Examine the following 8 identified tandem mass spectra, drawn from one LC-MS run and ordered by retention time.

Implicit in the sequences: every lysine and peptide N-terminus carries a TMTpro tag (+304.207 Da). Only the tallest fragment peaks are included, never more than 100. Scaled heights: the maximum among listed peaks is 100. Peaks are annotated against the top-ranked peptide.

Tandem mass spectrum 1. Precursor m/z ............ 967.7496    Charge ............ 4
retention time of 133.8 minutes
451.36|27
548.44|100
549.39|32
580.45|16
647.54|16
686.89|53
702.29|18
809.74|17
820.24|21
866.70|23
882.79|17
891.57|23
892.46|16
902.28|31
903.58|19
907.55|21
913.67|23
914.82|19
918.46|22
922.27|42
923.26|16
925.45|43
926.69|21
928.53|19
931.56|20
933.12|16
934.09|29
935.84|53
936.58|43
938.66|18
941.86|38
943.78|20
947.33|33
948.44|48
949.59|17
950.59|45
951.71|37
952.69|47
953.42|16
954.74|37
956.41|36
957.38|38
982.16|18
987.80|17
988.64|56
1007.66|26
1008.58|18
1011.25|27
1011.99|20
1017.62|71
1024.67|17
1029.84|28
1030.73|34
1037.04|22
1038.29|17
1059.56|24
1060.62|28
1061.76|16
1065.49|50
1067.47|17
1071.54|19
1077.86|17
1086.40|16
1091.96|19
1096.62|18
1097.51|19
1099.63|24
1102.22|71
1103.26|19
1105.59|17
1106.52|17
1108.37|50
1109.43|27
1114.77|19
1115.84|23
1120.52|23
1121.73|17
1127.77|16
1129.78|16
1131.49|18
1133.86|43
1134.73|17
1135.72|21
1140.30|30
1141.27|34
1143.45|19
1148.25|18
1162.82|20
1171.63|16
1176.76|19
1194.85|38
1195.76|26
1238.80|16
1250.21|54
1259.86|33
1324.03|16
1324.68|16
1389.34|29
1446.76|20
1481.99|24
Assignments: 451.36 [y(1) +K], 548.44 [y(2) +P], 907.55 [y(6)], 1129.78 [y(15)^2+], 954.74 [y(20)^3+], 936.58 [b(5)], 1135.72 [b(7) +AQ], 1194.85 [b(15)^2+], 1324.03 [b(17)^2+ +EE], 820.24 [y(17)^3+ or y(5)], 1007.66 [b(6) or y(13)^2+], 549.39 [y(2) isotope]
Sequence: IEEFLAQFQSLDETKEEEDASGSQPK
Certainty: fairly confident, 90%
PTMs: only the fixed ones; Bond coverage: 9 of 25; Organism: Homo sapiens

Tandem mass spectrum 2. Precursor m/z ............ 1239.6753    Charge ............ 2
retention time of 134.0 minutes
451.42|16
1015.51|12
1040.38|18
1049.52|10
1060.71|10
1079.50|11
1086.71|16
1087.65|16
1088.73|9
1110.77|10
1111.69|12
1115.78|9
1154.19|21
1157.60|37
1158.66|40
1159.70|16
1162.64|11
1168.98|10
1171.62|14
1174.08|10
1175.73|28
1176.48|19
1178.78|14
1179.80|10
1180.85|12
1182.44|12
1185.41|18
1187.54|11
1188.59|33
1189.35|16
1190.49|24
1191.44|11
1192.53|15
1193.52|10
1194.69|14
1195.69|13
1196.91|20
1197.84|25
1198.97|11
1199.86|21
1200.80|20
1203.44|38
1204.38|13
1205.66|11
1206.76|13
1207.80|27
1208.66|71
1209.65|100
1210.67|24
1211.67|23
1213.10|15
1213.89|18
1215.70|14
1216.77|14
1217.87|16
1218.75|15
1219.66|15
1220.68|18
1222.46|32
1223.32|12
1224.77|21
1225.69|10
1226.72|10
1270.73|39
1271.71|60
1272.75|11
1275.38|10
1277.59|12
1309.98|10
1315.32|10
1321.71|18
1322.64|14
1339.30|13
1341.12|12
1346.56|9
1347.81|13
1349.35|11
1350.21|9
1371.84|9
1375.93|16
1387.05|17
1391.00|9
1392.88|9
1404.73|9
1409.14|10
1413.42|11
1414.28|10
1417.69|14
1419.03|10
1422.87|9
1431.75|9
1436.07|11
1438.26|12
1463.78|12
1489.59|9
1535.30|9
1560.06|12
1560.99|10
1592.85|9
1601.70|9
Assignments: 451.42 [y(1) +K], 1111.69 [y(7)], 1208.66 [y(8) +P], 1321.71 [y(9) +I], 1392.88 [y(10) +A], 1463.78 [y(11) +A], 1592.85 [y(12) +E], 1015.51 [b(6)], 1086.71 [b(7) +A], 1157.60 [b(8) +A], 1270.73 [b(9) +I], 1322.64 [y(9) isotope]
Sequence: LASFYEAAIPEMESAIK
Certainty: fairly confident, 90%
PTMs: only the fixed ones; Bond coverage: 7 of 16; Organism: Homo sapiens

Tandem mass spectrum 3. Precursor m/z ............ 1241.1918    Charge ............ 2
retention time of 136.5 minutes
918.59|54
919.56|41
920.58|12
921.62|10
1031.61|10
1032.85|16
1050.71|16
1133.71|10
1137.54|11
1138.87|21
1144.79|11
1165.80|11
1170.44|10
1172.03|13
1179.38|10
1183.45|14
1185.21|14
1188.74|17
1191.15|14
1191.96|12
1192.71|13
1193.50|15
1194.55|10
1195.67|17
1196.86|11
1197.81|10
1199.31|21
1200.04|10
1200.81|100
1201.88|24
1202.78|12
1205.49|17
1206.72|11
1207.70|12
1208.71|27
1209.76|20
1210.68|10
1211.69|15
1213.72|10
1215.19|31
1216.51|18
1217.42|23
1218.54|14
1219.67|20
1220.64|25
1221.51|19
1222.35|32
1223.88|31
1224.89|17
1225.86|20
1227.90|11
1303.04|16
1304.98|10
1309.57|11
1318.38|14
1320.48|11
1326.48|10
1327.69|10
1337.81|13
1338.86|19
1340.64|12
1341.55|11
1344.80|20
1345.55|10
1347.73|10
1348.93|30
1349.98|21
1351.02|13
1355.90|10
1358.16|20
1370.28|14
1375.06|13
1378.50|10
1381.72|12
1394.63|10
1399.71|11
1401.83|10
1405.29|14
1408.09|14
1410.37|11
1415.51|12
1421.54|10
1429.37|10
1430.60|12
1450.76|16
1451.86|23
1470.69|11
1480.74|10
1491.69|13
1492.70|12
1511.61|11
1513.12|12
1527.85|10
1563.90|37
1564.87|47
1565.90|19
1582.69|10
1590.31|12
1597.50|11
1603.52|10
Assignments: 918.59 [y(5)], 1031.61 [y(6) +I], 1144.79 [y(7) +I], 1344.80 [y(9) +AE], 1208.71 [b(8)], 1337.81 [b(9) +E], 1450.76 [b(10) +I], 1563.90 [b(11) +I], 1209.76 [b(8) isotope]
Sequence: TIDWVAFAEIIPQNQK
Certainty: fairly confident, 90%
PTMs: only the fixed ones; Bond coverage: 5 of 15; Organism: Homo sapiens

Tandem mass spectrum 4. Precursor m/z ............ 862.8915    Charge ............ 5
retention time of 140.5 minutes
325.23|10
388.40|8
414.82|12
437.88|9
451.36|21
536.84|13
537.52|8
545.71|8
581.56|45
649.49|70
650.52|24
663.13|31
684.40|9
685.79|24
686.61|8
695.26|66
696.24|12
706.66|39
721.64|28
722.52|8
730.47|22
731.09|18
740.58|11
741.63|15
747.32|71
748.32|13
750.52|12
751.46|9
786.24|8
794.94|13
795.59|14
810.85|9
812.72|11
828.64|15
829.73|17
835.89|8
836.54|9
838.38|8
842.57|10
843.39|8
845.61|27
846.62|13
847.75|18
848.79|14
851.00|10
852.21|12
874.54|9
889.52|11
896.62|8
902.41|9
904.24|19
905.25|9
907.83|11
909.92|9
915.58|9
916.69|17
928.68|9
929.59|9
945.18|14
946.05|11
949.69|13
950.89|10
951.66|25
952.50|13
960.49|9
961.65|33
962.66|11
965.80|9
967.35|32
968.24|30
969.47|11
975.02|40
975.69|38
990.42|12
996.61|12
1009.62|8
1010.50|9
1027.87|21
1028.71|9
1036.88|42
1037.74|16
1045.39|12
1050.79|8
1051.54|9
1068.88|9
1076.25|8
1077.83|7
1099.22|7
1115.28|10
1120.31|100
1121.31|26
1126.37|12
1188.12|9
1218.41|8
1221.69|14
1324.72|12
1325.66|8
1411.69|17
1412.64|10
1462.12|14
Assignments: 451.36 [y(1) +K], 649.49 [y(3) +PT], 750.52 [y(4) +T], 695.26 [y(10)^2+], 1036.88 [y(17)^2+], 835.89 [y(18)^3+ +K], 967.35 [y(22)^3+], 874.54 [b(6)], 961.65 [b(7) +S], 581.56 [b(9)^2+ +EA], 1324.72 [b(10) +Y], 663.13 [b(10)^2+], 1411.69 [b(11) +S], 706.66 [b(11)^2+], 1120.31 [b(16)^2+], 1218.41 [b(18)^2+ +PV], 1462.12 [b(23)^2+], 650.52 [y(3) isotope], 962.66 [b(7) isotope], 1325.66 [b(10) isotope], 1412.64 [b(11) isotope]
Sequence: LAGAWASEAYSPQGLKPVVSTEAPPIIFATPTK
Certainty: confident, 99%
PTMs: only the fixed ones; Bond coverage: 12 of 32; Organism: Homo sapiens

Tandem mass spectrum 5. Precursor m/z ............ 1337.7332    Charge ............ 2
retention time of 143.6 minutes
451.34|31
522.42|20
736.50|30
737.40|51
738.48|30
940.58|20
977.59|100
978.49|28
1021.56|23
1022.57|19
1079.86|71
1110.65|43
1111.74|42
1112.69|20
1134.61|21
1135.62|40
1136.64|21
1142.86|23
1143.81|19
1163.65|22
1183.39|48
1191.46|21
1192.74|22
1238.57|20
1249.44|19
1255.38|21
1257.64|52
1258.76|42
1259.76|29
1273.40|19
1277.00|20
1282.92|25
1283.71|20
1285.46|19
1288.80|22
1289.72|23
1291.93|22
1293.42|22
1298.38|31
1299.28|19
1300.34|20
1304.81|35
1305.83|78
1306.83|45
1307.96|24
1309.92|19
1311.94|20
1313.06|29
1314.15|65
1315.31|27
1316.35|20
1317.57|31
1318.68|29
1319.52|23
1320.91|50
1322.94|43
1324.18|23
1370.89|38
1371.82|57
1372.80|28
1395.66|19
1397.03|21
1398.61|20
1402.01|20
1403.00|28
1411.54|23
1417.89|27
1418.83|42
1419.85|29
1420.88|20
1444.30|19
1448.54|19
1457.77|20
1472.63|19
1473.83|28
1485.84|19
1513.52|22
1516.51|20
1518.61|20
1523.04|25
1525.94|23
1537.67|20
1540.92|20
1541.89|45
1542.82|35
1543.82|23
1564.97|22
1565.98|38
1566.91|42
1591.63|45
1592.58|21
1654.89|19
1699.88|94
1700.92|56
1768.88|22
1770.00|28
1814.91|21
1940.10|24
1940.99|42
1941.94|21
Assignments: 451.34 [y(1) +K], 522.42 [y(2) +A], 940.58 [y(6)], 1110.65 [y(8) +GL], 1257.64 [y(9) +F], 1370.89 [y(10) +L], 1540.92 [y(12) +GL], 737.40 [b(4)], 1021.56 [b(7) +VAN], 1134.61 [b(8) +L], 1191.46 [b(9) +G], 1304.81 [b(10) +L], 1417.89 [b(11) +L], 1564.97 [b(12) +F], 1163.65 [a(9)], 738.48 [b(4) isotope], 1258.76 [y(9) isotope]
Sequence: GPYDVANLGLLFGLSESDAK
Certainty: fairly confident, 90%
PTMs: only the fixed ones; Bond coverage: 10 of 19; Organism: Homo sapiens

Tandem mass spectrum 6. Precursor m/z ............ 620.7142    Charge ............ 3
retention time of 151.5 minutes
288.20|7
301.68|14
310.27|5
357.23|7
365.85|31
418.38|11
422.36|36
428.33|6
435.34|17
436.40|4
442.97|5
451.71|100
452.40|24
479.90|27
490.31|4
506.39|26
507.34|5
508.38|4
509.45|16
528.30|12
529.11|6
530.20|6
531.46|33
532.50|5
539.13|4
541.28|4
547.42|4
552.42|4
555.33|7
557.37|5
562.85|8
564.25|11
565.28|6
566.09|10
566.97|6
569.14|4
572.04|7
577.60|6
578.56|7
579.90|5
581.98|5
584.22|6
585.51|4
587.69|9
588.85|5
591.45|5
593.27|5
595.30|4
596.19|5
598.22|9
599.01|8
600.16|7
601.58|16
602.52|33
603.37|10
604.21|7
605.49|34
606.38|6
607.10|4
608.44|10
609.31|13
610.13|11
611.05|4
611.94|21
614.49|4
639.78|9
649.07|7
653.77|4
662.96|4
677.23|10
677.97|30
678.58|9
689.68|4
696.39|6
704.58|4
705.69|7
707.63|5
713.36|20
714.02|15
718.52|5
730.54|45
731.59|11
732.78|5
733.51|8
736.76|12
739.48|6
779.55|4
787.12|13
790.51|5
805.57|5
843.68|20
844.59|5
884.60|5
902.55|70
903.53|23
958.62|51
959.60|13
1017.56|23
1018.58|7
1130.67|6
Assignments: 288.20 [y(2) +LR], 435.34 [y(3) +F], 506.39 [y(4) +A], 605.49 [y(5) +V], 718.52 [y(6) +L], 805.57 [y(7) +S], 902.55 [y(8) +P], 451.71 [y(8)^2+], 1017.56 [y(9) +D], 509.45 [y(9)^2+], 1130.67 [y(10) +L], 566.09 [y(10)^2+], 418.38 [b(1) +L], 531.46 [b(2) +L], 602.52 [b(3) +A], 730.54 [b(4) +Q], 365.85 [b(4)^2+], 422.36 [b(5)^2+ +L], 958.62 [b(6) +D], 528.30 [b(7)^2+ +P], 677.97 [b(10)^2+ +SLV], 787.12 [b(12)^2+ +AF], 843.68 [b(5) or b(13)^2+], 436.40 [y(3) isotope], 507.34 [y(4) isotope], 532.50 [b(2) isotope], 603.37 [b(3) isotope], 606.38 [y(5) isotope], 731.59 [b(4) isotope], 903.53 [y(8) isotope], 959.60 [b(6) isotope], 1018.58 [y(9) isotope]
Sequence: LLAQLDPSLVAFLR
Certainty: confident, 99%
PTMs: only the fixed ones; Bond coverage: 12 of 13; Organism: Homo sapiens

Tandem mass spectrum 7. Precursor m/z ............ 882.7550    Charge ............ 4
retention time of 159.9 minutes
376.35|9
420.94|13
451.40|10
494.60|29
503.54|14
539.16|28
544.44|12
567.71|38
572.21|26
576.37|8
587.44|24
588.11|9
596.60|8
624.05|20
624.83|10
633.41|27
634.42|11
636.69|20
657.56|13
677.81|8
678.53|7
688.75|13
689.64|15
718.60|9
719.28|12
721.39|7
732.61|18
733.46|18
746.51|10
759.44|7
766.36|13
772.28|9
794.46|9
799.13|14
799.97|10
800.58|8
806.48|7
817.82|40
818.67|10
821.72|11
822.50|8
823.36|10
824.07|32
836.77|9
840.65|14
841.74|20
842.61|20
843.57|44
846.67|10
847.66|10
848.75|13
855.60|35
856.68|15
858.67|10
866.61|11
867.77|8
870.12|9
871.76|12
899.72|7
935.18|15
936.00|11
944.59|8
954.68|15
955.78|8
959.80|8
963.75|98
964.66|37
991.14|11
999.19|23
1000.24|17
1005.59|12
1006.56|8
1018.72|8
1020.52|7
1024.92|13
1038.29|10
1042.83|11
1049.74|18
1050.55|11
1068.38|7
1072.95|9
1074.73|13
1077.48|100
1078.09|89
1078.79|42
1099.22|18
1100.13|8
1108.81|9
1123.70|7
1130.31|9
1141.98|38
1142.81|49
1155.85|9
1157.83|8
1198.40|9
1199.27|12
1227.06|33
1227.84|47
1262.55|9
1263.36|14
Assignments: 1142.81 [y(7)], 1077.48 [y(16)^2+], 1141.98 [y(17)^2+ +E], 1198.40 [y(18)^2+ +L], 1227.06 [y(19)^2+ +G], 1262.55 [y(20)^2+ +A], 376.35 [b(1) +A], 544.44 [b(3) +PA], 657.56 [b(4) +L], 1005.59 [b(8)], 899.72 [y(5)-NH3], 1006.56 [b(8) isotope]
Sequence: APALGGSFAGLEPMGLLWALEPEKPLVR
Certainty: fairly confident, 90%
PTMs: only the fixed ones; Bond coverage: 9 of 27

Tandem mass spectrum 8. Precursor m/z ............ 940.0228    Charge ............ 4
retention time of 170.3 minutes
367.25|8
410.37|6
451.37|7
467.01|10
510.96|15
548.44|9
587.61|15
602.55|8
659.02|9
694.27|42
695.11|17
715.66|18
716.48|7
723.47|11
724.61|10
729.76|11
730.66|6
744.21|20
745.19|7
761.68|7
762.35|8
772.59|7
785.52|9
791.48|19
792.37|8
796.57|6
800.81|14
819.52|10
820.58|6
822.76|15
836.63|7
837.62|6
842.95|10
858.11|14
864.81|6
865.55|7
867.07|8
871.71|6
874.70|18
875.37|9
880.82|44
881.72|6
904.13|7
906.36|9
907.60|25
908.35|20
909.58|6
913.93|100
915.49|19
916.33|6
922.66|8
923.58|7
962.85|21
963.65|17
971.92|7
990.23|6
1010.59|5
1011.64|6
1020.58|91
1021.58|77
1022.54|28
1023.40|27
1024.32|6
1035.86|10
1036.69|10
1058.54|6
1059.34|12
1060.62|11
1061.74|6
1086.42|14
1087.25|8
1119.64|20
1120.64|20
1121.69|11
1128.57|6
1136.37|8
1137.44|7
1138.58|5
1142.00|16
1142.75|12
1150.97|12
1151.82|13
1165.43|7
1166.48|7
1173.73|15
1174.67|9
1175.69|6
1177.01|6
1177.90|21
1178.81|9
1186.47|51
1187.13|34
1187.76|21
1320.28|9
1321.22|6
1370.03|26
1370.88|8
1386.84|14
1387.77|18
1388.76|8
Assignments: 723.47 [y(7)], 1020.58 [y(10) +PSL], 510.96 [y(10)^2+], 1119.64 [y(11) +V], 1386.84 [y(14) +PGL], 694.27 [y(14)^2+], 908.35 [y(18)^2+], 1136.37 [y(22)^2+], 819.52 [b(5)], 1060.62 [b(7) +LQ], 1173.73 [b(8) +I], 1035.86 [b(16)^2+], 1086.42 [b(17)^2+ +T], 1150.97 [b(18)^2+ +E], 1186.47 [b(19)^2+ +A], 820.58 [b(5) isotope], 1061.74 [b(7) isotope], 1174.67 [b(8) isotope]
Sequence: AMQALLQIQQGLQTLQTEAPGLVPSLGSFGISR
Certainty: fairly confident, 90%
PTMs: only the fixed ones; Bond coverage: 12 of 32; Organism: Homo sapiens

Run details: The biological source of the sample is Homo sapiens. Recorded for this sample: strain: HEK293T; material: cultured cells; extract: AHA-labelled newly synthesized proteins, streptavidin enrichment. Digestion enzyme: trypsin. Precursors were fragmented using CID; instrument: Orbitrap Fusion Lumos. Fragment m/z values are accurate only to about 0.5.